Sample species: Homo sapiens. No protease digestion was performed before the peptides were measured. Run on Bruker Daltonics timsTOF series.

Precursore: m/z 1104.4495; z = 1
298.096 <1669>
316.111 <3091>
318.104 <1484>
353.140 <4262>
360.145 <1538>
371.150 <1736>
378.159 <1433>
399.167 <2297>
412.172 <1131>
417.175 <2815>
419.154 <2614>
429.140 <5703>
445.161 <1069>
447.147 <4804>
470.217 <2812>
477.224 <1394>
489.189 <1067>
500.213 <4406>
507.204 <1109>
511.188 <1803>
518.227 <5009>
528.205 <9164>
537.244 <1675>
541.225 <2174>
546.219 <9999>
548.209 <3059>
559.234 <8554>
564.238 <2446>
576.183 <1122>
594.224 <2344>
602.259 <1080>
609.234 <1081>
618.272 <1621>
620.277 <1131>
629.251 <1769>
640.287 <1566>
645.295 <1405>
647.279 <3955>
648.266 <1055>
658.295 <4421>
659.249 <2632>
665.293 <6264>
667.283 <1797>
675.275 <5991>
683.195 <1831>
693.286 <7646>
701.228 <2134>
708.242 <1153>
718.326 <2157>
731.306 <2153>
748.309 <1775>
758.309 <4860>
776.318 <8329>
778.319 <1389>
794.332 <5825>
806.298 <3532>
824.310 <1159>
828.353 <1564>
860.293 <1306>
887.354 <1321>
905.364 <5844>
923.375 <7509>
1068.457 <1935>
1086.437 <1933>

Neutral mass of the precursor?
Taking the proton mass 1.00728 off the m/z and then multiplying by 1 gives 1103.442 Da.

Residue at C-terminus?
Tyrosine (Y).

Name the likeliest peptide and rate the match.
EEGMVFTEY [confident, 99%]

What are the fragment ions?
316.111	b3
318.104	internal-EGM
378.159	internal-FTE
412.172	y3
417.175	internal-EGMV
419.154	a4
429.140	b4-18
447.147	b4
477.224	internal-VFTE
518.227	a5
528.205	b5-18
541.225	y4-18
546.219	b5
559.234	y4
640.287	y5-18
658.295	y5
665.293	a6
675.275	b6-18
693.286	b6
776.318	b7-18
794.332	b7
828.353	y7-18
905.364	b8-18
923.375	b8
1086.437	precursor-18

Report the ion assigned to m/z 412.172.
The ion y3 accounts for m/z 412.172: the last 3 residues (TEY), charge 1+.

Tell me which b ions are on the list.
b3, b4, b5, b6, b7 and b8.

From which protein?
Tyrosine-protein phosphatase non-receptor type 14 (PTPN14, Q15678), residues 905 to 913.

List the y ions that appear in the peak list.
y3, y4 and y5.